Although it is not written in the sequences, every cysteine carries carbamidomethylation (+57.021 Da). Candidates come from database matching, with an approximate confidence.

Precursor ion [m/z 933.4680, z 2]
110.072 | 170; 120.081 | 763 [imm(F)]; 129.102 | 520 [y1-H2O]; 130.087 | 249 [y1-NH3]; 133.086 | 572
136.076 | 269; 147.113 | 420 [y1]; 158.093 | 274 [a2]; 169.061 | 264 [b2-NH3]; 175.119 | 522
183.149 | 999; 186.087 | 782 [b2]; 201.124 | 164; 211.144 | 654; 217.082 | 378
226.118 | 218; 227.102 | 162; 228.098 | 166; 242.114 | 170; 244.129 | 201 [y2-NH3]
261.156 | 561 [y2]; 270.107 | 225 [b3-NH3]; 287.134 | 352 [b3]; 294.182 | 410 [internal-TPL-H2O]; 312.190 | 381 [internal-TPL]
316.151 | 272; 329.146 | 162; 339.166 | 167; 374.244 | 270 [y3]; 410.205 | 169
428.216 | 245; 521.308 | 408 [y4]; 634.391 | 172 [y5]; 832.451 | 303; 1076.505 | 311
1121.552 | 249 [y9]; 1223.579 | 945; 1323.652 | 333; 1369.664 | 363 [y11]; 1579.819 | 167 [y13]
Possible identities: {"NATPLTFDENELFLNK": 0.99}
Mass error: +0.4 ppm
Intensity explained: 49%
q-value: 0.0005
Taxon: Spodoptera frugiperda
Neutral mass: 1864.921 Da

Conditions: The study covers Spodoptera frugiperda and Trichoplusia ni. The proteins underwent trypsin digestion. Fragment m/z values are singly charged equivalents where a charge could be assigned, and as recorded otherwise.